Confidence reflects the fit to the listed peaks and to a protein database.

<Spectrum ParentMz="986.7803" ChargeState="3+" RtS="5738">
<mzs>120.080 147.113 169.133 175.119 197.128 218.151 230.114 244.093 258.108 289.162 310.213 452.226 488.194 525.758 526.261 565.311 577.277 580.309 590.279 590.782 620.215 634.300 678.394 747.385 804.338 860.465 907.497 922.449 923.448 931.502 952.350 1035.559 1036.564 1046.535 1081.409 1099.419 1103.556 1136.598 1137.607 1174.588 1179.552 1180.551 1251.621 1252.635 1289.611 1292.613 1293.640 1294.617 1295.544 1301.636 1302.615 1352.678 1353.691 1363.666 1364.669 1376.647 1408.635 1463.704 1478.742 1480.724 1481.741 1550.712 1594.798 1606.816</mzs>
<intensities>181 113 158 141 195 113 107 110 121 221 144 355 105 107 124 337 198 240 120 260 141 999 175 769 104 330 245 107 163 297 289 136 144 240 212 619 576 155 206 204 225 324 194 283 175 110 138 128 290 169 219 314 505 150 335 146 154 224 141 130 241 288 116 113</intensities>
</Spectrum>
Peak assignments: 120.080 (imm F), 147.113 (y1), 169.133 (int. PV-CO), 197.128 (int. PV), 218.151 (y2), 230.114 (a3), 244.093 (int. DAG), 258.108 (b3), 310.213 (int. PVI), 577.277 (y5), 634.300 (y6), 747.385 (y7), 860.465 (y8), 931.502 (y9), 952.350 (b10), 1046.535 (y10), 1081.409 (b11-H2O), 1099.419 (b11), 1103.556 (y11), 1174.588 (y12), 1289.611 (y13), 1295.544 (b13), 1376.647 (y14), 1408.635 (b14), 1463.704 (y15), 1550.712 (y16)
Assignment: GEAGGFC(+57.02)SDAFPVISSSDAGDALLGC(+57.02)QAAK (high)
Elemental formula: C124H192N34O46S2
Calculated monoisotopic mass: 2957.3171 Da
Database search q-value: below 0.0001
Further peaks fit a co-eluting peptide: DLLHTPNMQELALQTDTQTQILYNR/3 at m/z 986.17, with 175.119 (y1), 289.162 (y2), 452.226 (y3), 565.311 (y4), 580.309 (b5), 678.394 (y5), 907.497 (y7), 922.449 (b8), 1035.559 (y8), 1179.552 (b10), 1352.678 (y11), 1363.666 (b12)

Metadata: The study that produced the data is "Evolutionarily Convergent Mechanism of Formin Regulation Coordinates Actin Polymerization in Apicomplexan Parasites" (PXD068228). The sample was prepared from Toxoplasma gondii ME49. Enzymatic digestion was performed using trypsin. Instrument = Orbitrap Eclipse.